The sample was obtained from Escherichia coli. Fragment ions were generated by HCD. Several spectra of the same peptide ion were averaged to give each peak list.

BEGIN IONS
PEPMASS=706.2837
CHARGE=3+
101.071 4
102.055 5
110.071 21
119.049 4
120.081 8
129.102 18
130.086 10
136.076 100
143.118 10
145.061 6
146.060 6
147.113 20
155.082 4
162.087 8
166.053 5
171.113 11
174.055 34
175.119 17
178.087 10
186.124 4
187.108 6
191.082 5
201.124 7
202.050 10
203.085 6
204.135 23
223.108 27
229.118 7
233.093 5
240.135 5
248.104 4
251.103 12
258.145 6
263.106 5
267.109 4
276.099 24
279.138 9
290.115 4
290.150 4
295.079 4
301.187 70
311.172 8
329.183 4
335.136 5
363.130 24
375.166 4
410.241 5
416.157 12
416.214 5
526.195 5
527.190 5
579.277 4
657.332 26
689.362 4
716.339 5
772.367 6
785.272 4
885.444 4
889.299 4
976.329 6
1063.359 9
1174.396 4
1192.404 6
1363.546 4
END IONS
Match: YSGW(diox)VESSDNDEHYDPGK - 99%
Modifications: dioxidation on W4
Chemical formula: C90H121N23O37
Intensity explained: 62%
Cleavages seen: 9 of 17
Order taken from the database: Y1-S2, G3-W4, V5-E6, S7-E12
What each peak is: 102.055 (imm(E)), 110.071 (imm(H)), 129.102 (y1-18), 130.086 (y1-17), 136.076 (imm(Y)), 145.061 (internal SG), 147.113 (y1), 155.082 (internal PG), 186.124 (y2-18), 187.108 (y2-17), 201.124 (internal VE-28), 204.135 (y2), 223.108 (a2), 229.118 (internal VE), 233.093 (b2-18), 248.104 (internal GW(diox)-28), 251.103 (b2), 267.109 (internal EH), 276.099 (internal GW(diox)), 290.115 (b3-18), 301.187 (y3), 363.130 (internal SGW(diox)), 375.166 (internal GW(diox)V), 416.157 (internal HYD), 416.214 (y4), 526.195 (b4), 579.277 (y5), 716.339 (y6), 1363.546 (y12)